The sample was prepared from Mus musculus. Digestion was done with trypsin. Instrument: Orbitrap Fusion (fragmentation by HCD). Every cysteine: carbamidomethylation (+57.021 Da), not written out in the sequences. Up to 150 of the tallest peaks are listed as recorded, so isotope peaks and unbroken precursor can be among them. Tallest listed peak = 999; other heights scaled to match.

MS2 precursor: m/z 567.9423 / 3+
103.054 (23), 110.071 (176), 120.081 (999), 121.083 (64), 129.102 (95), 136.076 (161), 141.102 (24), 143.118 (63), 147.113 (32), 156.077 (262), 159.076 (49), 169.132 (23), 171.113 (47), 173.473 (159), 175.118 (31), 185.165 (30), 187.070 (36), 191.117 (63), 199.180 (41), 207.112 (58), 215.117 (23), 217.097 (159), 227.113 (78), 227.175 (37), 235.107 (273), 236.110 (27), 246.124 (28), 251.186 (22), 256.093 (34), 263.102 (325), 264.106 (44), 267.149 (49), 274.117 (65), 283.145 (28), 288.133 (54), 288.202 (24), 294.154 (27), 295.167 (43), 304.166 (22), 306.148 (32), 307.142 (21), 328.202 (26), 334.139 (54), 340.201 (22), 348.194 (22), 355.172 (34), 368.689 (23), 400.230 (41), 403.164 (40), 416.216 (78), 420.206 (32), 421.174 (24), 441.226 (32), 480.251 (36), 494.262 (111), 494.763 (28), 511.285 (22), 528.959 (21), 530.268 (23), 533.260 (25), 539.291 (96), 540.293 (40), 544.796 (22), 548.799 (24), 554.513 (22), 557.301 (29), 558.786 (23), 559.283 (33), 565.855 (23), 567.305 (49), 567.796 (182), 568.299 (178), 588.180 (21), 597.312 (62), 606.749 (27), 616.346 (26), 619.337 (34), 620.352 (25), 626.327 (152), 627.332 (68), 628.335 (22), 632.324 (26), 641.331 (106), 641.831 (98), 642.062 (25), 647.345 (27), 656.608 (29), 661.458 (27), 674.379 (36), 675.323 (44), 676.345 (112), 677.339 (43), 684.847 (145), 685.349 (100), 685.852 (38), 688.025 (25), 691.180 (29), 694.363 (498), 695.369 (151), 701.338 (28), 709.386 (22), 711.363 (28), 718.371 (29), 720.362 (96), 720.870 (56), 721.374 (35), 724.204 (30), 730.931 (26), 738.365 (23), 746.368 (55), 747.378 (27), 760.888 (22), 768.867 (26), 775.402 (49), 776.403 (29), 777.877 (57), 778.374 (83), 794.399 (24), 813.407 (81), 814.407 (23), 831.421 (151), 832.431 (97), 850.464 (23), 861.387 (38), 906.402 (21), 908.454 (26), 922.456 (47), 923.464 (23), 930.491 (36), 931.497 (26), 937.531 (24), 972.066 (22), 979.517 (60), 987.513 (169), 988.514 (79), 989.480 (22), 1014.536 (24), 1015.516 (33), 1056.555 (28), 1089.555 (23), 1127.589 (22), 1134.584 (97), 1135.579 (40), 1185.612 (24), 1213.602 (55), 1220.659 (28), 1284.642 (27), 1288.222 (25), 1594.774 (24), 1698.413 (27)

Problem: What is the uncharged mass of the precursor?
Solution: 1700.805 Da [(m/z − 1.00728) × 3].

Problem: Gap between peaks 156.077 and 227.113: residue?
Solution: They sit 71.036 apart, and that matches alanine (A) (residue mass 71.037).

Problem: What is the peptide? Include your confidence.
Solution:
- FDASFFGVHPK[GG]QAH | 99%

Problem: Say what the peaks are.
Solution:
110.071  immonium H
120.081  immonium F
121.083  immonium F+i
156.077  y1
159.076  AS internal
187.070  DA internal
227.113  y2
235.107  a2
236.110  a2+i
263.102  b2
264.106  b2+i
304.166  FGV internal
306.148  a3
334.139  b3
355.172  y3
403.164  b4-H2O
416.216  y6^2
421.174  b4
441.226  FGVH internal
494.262  y8^2
494.763  y8^2+i
539.291  PK[GG]QA internal
540.293  PK[GG]QA internal+i
559.283  y9-NH3^2
597.312  y4
641.331  y10^2
641.831  y10^2+i
677.339  y5-NH3
684.847  y11^2
685.349  y11^2+i
685.852  y11^2+2i
694.363  y5
695.369  y5+i
711.363  y12-H2O^2
720.362  y12^2
738.365  b12^2
768.867  y13-H2O^2
777.877  y13^2
778.374  y13^2+i
831.421  y6
832.431  y6+i
930.491  y7
931.497  y7+i
987.513  y8
988.514  y8+i
1134.584  y9
1135.579  y9+i

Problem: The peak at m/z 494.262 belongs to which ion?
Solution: Peak m/z 494.262 -> y8^2: the last 8 residues (GVHPKQAH), charge 2+.

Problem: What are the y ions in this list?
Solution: y1, y2, y3, y4, y5, y6, y7, y8, y9, y10, y11, y12 and y13.